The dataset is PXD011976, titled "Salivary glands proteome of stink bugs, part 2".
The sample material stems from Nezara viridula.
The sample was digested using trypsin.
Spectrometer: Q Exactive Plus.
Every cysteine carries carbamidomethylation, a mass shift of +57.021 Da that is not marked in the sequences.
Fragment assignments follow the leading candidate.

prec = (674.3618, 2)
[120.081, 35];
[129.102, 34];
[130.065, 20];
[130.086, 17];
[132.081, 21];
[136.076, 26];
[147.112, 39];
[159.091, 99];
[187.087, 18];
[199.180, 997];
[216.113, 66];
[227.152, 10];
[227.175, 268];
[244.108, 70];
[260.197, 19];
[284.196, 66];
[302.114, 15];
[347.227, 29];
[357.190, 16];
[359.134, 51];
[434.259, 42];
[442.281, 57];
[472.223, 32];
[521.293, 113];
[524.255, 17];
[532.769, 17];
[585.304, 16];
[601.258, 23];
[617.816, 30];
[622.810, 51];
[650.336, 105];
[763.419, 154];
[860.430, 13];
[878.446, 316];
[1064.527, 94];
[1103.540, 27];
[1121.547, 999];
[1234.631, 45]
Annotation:
y1 +K 147.112
y2 +L 260.197
y3 +S 347.227
y4 +S 434.259
y5 +S 521.293
y6 +E 650.336
y7 +L 763.419
y8 +D 878.446
y9 +W 1064.527
y9++ 532.769
y10 +G 1121.547
y11 +I 1234.631
y11++ 617.816
b2 +LI 227.175
b3 +G 284.196
b5 +WD 585.304
y1-H2O 129.102
y1-NH3 130.086
y8-H2O 860.430
y9-NH3++ 524.255
y10-H2O 1103.540
a2 199.180
internal-GW-CO 216.113
internal-GW 244.108
internal-WD 302.114
internal-IGW 357.190
internal-GWD 359.134
imm. W 159.091
Sequences that fit:
1) LIGWDLESSSLK | firm
Mass error: +0.6 ppm; Backbone bonds with an ion: 11 of 11; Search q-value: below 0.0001; Protein match: Peptidase S1 domain-containing protein (NEZAVI_LOCUS9479, A0A9P0HD76); Position in protein: 162-173; Order not fixed by the main ion series: none